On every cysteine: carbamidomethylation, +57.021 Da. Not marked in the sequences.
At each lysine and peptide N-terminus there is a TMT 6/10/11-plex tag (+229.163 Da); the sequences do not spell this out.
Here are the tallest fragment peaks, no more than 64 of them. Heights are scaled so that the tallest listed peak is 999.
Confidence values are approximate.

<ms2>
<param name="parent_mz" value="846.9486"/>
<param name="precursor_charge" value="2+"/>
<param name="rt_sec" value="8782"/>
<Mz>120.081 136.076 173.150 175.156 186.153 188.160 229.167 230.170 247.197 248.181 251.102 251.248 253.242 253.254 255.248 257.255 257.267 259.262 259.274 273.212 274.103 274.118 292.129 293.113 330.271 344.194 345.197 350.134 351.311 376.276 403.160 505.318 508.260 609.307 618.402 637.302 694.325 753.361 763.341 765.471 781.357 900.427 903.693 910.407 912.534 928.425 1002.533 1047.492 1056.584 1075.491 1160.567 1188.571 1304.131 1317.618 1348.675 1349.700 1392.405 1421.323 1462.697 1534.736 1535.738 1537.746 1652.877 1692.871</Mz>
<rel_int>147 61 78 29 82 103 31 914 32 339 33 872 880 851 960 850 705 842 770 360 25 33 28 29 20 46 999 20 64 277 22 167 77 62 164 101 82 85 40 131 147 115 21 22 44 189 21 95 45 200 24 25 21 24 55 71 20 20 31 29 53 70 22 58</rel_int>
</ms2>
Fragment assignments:
120.081	imm. F
136.076	imm. Y
230.170	tag ion
274.103	int EGS
274.118	int GSF-H2O
292.129	int GSF
345.197	b1+
350.134	int YEG
376.276	y1+
505.318	y2+
508.260	b2+
609.307	a3+
618.402	y3+
637.302	b3+
694.325	b4+
753.361	a5+
763.341	b5-H2O+
765.471	y4+
781.357	b5+
900.427	a6+
910.407	b6-H2O+
912.534	y5+
928.425	b6+
1047.492	a7+
1056.584	y7+
1075.491	b7+
1188.571	b8+
1317.618	b9+
Leading candidate: N(deam)YEGSFFLEK
Match probability: 99%
Other candidates: none in contention
Modifications: deamidation on N1
Calculated mass: 1691.8812 Da
Error: +0.8 ppm
Measured neutral mass: 1691.883 Da
Order not shown by the fragments: none

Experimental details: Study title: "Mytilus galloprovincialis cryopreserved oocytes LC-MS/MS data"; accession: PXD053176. Biological source: Mytilus galloprovincialis. Enzymatic digestion was performed using trypsin. The measurements were made on LTQ Orbitrap Elite.